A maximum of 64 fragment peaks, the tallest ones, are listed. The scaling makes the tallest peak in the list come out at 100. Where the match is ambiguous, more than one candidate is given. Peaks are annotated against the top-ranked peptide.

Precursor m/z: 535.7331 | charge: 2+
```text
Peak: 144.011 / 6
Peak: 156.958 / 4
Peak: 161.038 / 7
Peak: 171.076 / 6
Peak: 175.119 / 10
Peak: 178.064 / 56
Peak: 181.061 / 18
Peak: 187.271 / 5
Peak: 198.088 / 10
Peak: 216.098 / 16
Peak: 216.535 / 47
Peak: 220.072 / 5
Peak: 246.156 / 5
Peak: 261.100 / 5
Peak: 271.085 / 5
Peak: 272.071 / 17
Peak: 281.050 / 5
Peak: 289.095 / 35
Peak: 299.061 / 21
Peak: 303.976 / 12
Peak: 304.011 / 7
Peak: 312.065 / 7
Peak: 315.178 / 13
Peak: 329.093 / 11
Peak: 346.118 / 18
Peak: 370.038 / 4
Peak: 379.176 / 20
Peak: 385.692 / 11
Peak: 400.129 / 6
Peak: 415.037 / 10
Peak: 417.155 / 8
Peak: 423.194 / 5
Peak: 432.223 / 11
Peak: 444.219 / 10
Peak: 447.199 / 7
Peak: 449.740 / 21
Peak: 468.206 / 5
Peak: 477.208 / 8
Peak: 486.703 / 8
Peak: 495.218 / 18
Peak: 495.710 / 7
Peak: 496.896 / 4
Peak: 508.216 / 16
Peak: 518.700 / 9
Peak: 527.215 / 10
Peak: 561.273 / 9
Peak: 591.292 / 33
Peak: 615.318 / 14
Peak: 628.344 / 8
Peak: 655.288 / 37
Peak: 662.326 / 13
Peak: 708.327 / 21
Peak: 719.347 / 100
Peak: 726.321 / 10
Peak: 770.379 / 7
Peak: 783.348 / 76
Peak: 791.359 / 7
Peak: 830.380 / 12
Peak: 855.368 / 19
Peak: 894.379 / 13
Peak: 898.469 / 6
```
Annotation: y1+ 175.119, b2-H2O+ 198.088, b2+ 216.098, y2+ 246.156, y4+ 432.223, precursor-NH3++ 527.215, y6+ 708.327, y7+ 855.368
Match: SQM(ox)FEGEAR (prob. 90%)
Modified residues: oxidation on M3 | Cleavages seen: 5 of 8 | Protein match: LIM and calponin homology domains 1 (LIMCH1, A0A3Q1MRR5) | Position in protein: 1134-1142 | Species: Bos taurus | Precursor neutral mass: 1069.452 Da | Order taken from the database: S1-Q2, F4-E5, G6-E7
Probable co-eluting peptide: C(cam)QGAFEGM(ox)R, charge 2, m/z 536.22; its peaks: b2+ 289.095, b3+ 346.118, y3+ 379.176, b4+ 417.155, y4+ 508.216, y5+ 655.288, y6+ 726.321, y7+ 783.348

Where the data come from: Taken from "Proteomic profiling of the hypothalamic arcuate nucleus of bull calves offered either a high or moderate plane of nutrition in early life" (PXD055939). Sample origin: Bos taurus. Sample conditions: material: hypothalamic arcuate nucleus. Digestion was done with trypsin. Precursors were fragmented using HCD; instrument: Q Exactive HF.